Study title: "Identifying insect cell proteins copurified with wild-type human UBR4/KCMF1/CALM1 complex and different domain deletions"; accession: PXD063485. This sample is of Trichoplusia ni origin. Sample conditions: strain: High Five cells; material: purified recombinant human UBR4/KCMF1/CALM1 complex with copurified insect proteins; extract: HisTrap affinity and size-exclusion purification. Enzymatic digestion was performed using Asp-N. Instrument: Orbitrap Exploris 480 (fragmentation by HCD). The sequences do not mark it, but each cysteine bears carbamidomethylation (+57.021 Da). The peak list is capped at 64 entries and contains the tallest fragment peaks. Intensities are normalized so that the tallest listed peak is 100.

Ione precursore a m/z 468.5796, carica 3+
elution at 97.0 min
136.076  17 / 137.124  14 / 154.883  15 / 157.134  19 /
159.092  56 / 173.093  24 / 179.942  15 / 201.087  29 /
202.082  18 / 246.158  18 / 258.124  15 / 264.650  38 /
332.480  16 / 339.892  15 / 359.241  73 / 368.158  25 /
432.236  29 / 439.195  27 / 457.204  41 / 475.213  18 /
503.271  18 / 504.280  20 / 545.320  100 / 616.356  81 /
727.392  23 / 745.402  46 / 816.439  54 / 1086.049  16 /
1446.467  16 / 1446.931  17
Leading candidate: SNTTAIAEAWARL (confidence 99%)
Elemental formula: C61H98N18O20
Share of listed intensity explained: 67%
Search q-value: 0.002
Residues whose order the peaks leave open: S1-N2, T3-A5, A11-L13
Ion assignments: y4 = 545.320; y5 = 616.356; y3 = 359.241; imm(W) = 159.092; y7 = 816.439; y6 = 745.402; b5-H2O = 457.204; y4-NH3^2+ = 264.650; internal-AE = 201.087; internal-TA = 173.093; y6-H2O = 727.392; b2 = 202.082; b5 = 475.213; internal-AW = 258.124